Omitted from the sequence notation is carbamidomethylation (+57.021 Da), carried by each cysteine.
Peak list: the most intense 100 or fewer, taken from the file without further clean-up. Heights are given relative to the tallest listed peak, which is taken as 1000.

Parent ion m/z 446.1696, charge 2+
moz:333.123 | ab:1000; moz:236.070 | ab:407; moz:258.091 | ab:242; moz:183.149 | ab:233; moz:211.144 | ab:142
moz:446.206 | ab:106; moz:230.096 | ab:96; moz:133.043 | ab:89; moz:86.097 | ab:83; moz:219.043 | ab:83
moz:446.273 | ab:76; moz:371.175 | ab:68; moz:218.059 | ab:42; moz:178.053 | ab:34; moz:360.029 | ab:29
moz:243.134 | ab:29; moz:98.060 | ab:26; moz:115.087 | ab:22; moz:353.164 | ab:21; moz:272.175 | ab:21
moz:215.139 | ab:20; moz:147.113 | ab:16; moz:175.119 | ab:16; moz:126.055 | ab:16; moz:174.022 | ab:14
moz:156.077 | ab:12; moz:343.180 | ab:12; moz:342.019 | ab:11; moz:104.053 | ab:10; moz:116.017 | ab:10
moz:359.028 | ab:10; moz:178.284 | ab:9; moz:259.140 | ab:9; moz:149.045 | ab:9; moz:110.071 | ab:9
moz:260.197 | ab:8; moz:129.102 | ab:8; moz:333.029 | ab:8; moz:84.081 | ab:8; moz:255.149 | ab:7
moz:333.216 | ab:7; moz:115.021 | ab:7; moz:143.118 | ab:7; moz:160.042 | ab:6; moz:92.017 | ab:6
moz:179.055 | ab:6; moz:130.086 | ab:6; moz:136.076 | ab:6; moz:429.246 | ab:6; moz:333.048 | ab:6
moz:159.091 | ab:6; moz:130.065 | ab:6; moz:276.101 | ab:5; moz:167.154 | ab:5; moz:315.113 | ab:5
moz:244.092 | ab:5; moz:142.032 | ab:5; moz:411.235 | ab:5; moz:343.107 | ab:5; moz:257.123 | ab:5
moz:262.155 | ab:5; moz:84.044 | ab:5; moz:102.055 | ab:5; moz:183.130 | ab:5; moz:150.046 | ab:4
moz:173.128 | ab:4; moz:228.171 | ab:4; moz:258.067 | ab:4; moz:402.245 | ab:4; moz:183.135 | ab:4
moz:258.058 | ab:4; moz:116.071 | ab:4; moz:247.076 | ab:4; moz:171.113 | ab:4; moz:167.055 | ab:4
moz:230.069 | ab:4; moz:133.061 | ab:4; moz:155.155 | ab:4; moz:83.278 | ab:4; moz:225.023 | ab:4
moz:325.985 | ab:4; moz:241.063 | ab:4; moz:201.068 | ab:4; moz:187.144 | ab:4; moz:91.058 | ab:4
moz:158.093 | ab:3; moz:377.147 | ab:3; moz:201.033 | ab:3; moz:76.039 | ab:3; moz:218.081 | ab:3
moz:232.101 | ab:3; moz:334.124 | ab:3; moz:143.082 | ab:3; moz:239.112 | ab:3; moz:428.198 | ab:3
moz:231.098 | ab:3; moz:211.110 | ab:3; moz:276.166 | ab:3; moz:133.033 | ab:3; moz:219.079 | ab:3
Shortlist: unassigned
Neutral mass: 890.325 Da

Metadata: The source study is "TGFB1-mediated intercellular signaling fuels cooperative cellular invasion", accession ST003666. The sample was sourced from Homo sapiens. The study asks how leader and follower cell subpopulations, isolated from a collectively invading cancer cell population by image-guided selection (SaGA), communicate during cooperative invasion. Conditioned media from the two subpopulations were compared by label-free proteomics to define differences in their secreted proteins. Conditions of this sample: material: conditioned medium; strain: leader subpopulation. The digestion used trypsin. These are HCD spectra acquired on Thermo Orbitrap Fusion Lumos Tribrid.